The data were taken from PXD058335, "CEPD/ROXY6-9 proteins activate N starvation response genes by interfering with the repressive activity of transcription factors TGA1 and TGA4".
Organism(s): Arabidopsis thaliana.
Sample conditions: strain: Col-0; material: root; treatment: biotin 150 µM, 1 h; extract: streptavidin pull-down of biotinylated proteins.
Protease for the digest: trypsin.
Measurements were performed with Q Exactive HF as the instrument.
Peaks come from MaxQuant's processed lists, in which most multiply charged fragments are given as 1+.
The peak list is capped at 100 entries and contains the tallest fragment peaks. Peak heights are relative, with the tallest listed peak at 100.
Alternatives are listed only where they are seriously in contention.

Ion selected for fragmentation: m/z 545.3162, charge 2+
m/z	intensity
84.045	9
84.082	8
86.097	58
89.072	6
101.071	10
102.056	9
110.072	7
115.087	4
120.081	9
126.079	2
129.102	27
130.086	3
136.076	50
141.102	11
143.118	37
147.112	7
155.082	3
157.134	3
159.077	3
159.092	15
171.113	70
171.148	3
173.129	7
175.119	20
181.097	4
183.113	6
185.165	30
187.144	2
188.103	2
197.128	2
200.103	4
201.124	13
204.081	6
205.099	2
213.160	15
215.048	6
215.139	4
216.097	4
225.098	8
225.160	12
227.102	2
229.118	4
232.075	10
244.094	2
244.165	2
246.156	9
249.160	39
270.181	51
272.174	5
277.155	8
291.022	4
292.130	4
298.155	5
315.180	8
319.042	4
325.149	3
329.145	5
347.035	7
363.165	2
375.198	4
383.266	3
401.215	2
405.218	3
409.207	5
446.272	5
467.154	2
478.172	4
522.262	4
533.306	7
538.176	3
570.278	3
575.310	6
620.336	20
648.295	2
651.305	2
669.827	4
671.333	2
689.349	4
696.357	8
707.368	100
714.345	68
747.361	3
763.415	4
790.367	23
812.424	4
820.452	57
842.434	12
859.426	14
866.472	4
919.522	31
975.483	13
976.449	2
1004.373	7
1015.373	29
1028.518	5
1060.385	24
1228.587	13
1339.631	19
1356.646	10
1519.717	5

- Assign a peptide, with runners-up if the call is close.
  AVVISSSSLAR (very high)

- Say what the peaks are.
  86.097 is L/I immonium | 143.118 is a2 | 171.113 is b2 | 175.119 is y1 | 246.156 is y2 | 270.181 is b3 | 383.266 is b4 | 446.272 is y4 | 533.306 is y5 | 620.336 is y6 | 707.368 is y7 | 820.452 is y8 | 919.522 is y9

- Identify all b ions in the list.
  b2, b3 and b4.

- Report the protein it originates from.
  Cytochrome P450 81F4 (CYP81F4, Q9SZU1), residues 75 to 85; the same sequence is also encoded elsewhere (other genes: 2).

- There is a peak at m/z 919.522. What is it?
  m/z 919.522 = y9; the last 9 residues (VISSSSLAR), charge 1+.

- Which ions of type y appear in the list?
  y1, y2, y4, y5, y6, y7, y8 and y9.